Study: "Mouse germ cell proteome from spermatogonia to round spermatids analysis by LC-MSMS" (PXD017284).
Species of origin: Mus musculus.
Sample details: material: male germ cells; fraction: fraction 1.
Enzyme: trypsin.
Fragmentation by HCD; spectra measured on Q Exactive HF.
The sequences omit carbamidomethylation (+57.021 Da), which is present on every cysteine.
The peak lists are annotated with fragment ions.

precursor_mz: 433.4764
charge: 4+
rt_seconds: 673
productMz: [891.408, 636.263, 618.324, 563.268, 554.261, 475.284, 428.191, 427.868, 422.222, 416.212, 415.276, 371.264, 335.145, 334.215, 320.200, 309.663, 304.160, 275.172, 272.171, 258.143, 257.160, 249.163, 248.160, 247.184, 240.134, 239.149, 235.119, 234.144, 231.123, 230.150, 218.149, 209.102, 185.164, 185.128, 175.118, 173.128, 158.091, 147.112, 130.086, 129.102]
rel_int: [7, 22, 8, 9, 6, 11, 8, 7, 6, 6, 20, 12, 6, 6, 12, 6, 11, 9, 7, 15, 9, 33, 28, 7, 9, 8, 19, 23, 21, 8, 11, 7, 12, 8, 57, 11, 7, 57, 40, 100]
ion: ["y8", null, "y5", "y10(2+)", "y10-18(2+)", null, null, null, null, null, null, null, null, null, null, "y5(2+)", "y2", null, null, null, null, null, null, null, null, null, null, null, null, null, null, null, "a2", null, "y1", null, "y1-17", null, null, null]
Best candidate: IVQKHPHTGDGKEER
Confidence in the match: 90%
Precursor mass error: -5.5 ppm; Intensity explained: 19%; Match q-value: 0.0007; Taxon: Mus musculus